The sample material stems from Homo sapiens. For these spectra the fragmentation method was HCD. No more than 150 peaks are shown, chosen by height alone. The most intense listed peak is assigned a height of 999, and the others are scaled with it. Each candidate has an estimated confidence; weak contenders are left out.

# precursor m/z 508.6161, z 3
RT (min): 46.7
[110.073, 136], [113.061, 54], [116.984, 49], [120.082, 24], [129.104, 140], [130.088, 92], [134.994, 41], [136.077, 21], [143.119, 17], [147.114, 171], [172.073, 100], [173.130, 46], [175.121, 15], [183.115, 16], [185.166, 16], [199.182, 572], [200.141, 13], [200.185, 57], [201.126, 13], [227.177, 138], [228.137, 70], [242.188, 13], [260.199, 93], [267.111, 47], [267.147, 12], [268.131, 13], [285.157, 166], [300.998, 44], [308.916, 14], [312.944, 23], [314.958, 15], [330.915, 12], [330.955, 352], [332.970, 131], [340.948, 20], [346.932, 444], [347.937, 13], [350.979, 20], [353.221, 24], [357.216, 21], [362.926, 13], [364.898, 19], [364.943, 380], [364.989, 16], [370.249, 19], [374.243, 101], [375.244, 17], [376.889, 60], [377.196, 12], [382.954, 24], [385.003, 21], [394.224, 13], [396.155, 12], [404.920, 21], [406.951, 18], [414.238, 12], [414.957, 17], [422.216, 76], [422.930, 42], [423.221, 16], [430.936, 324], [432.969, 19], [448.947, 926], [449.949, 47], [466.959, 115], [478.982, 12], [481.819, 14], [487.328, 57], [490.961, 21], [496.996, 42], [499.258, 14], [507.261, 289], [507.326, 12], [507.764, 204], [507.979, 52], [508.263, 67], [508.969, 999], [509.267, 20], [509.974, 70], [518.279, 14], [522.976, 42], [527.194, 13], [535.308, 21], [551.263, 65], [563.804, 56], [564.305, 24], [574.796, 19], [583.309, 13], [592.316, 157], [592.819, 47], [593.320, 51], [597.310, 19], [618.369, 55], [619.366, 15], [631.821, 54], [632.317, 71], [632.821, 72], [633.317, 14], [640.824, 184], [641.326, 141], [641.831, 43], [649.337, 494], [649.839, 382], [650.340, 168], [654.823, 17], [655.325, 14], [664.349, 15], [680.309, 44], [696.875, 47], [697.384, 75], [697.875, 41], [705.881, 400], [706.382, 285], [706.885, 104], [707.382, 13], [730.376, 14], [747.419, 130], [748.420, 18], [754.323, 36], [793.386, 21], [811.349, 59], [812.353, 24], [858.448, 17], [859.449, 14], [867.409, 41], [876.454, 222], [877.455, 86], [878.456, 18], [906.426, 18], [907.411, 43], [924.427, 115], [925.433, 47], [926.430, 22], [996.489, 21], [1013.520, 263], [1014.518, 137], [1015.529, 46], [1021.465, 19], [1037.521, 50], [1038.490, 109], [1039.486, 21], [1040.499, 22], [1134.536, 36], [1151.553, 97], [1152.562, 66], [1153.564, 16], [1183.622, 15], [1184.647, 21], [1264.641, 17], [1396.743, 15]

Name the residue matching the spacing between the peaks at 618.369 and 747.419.
The separation is 129.050, consistent with glutamate (E) at residue mass 129.043.

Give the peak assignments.
147.114 y1; 260.199 y2; 374.243 y3; 487.328 y4; 618.369 y5; 747.419 y6; 876.454 y7; 1013.520 y8; 563.804 y9 2+; 1183.622 y10; 592.316 y10 2+; 649.337 y11 2+; 705.881 y12 2+; 227.177 b2; 1037.521 b9; 1264.641 b11; 632.821 b11 2+; 129.104 y1-H2O; 130.088 y1-NH3; 242.188 y2-H2O; 357.216 y3-NH3; 858.448 y7-H2O; 996.489 y8-NH3; 583.309 y10-H2O 2+; 640.824 y11-NH3 2+; 696.875 y12-H2O 2+; 199.182 a2; 172.073 int(NG); 200.141 int(LN-CO); 228.137 int(LN); 267.111 int(HE); 285.157 int(LNG); 396.155 int(HEE); 422.216 int(NGLH); 527.194 int(HEEM); 110.073 imm(H); 200.185 a2 isotope; 375.244 y3 isotope; 423.221 int(NGLH) isotope; 564.305 y9 2+ isotope; 592.819 y10 2+ isotope; 593.320 y10 2+ 2nd isotope; 633.317 b11 2+ isotope; 641.326 y11-NH3 2+ isotope; 641.831 y11-NH3 2+ 2nd isotope; 649.839 y11 2+ isotope; 650.340 y11 2+ 2nd isotope; 706.382 y12 2+ isotope; 706.885 y12 2+ 2nd isotope; 707.382 y12 2+ 3rd isotope; 748.420 y6 isotope; 859.449 y7-H2O isotope; 877.455 y7 isotope; 878.456 y7 2nd isotope; 1014.518 y8 isotope; 1015.529 y8 2nd isotope

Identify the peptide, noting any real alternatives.
ILNGLHEEMLNLK, very high